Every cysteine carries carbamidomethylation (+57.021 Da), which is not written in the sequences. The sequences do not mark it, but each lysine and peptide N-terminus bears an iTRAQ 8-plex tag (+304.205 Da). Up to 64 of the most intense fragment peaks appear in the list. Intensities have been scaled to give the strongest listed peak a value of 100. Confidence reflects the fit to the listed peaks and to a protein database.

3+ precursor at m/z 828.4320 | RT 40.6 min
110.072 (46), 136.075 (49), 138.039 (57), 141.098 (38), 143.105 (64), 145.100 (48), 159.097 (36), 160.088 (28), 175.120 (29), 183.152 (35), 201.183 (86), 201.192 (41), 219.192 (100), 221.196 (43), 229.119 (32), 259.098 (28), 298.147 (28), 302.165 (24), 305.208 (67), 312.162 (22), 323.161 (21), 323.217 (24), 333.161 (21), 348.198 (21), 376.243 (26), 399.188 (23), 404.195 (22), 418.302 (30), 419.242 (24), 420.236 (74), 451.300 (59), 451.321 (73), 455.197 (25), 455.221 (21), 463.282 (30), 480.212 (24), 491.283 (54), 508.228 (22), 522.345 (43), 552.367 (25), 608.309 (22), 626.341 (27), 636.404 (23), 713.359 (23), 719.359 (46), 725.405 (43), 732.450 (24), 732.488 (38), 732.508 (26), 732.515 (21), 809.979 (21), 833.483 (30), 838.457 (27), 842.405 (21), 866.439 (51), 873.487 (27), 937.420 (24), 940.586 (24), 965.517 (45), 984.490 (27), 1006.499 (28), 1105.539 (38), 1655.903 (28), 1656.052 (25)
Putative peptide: DLPNTTRVNGALM(ox)EEAK, low
Observed mass: 2482.274 Da
Fragment assignments: 451.32 [y1], 522.35 [y2], 420.24 [b1]

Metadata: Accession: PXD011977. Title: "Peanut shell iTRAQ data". The specimen is from Arachis hypogaea. The sample: run type: fraction series; material: shell; extract: high-pH reversed-phase peptide fraction; itraq channels: mixed treatment conditions. Protein digestion was performed with trypsin. Acquisition instrument: TripleTOF 5600.